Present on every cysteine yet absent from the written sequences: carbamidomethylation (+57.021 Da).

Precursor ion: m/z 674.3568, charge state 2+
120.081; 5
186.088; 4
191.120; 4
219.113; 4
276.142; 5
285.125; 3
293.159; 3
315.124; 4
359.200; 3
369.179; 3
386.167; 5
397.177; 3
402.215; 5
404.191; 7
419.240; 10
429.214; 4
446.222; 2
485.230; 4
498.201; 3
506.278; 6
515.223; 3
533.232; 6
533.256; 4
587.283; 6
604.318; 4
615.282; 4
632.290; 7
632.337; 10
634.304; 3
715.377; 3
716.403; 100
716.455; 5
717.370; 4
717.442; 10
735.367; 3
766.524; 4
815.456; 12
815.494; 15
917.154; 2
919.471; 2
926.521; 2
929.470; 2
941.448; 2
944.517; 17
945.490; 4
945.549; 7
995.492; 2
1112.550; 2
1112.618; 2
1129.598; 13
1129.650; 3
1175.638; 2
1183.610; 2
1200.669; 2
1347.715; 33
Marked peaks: 419.240 y(3), 506.278 y(4), 716.403 y(6), 944.517 y(8), 1129.598 y(10), 219.113 b(2), 404.191 b(4), 533.232 b(5), 929.470 b(9), 402.215 y(3)-17, 926.521 y(8)-18, 1183.610 y(11)-17, 515.223 b(5)-18, 615.282 b(6)-17, 191.120 a(2), 186.088 internal GQ, 386.167 internal AGQE, 120.081 imm. F
Call: FAGQEVPLSPFR (prob. 99%)
Theoretical neutral mass: 1346.6983 Da | Explained intensity: 52% | Cleavages seen: 6 of 11 | Source protein: Filamin-A (D915_003281, A0A4E0RHS8) | Location: 358-369 | Measured neutral mass: 1346.699 Da

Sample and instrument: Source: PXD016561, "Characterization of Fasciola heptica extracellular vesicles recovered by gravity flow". This sample is of Fasciola hepatica origin. Extracellular vesicles from 5 h adult worm excretory-secretory culture, concentrated by gravity flow dialysis (1000 kDa) and 0.2 µm filtered; in-solution trypsin digestion, C18 stage tip, nanoLC-ESI-MS/MS on Orbitrap Fusion, Mascot/Scaffold search. The sample: material: extracellular vesicles from excretory-secretory products; time: adult stage, 5 h culture; extract: gravity flow dialysis isolation. Proteins were subjected to digestion with trypsin.